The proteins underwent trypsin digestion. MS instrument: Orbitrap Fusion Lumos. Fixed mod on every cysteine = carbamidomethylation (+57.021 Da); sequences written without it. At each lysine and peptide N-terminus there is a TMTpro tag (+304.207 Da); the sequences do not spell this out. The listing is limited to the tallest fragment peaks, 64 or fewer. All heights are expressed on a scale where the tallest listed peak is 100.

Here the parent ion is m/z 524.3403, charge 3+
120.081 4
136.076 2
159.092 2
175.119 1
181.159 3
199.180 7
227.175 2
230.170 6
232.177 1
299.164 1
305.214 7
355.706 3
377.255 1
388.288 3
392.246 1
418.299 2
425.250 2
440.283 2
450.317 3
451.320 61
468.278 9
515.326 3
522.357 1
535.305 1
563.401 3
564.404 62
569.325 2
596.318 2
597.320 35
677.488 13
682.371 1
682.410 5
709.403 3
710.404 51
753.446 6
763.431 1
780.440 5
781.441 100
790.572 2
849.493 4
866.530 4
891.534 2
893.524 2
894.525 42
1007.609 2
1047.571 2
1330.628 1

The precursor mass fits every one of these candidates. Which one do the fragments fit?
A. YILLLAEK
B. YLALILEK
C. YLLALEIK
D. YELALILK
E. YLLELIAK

The answer is D.

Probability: 0.99
Labelled peaks: 781.44 [b4] | 564.40 [y2] | 451.32 [y1] | 710.40 [b3] | 894.53 [b5] | 597.32 [b2] | 677.49 [y3] | 468.28 [b1] | 305.21 [intact tag] | 199.18 [LI-CO internal] | 753.45 [a4] | 682.41 [a3] | 866.53 [a5] | 569.33 [a2] | 790.57 [y4] | 1007.61 [b6] | 227.18 [LI internal] | 136.08 [Y immonium] | 440.28 [a1] | 763.43 [b4-H2O]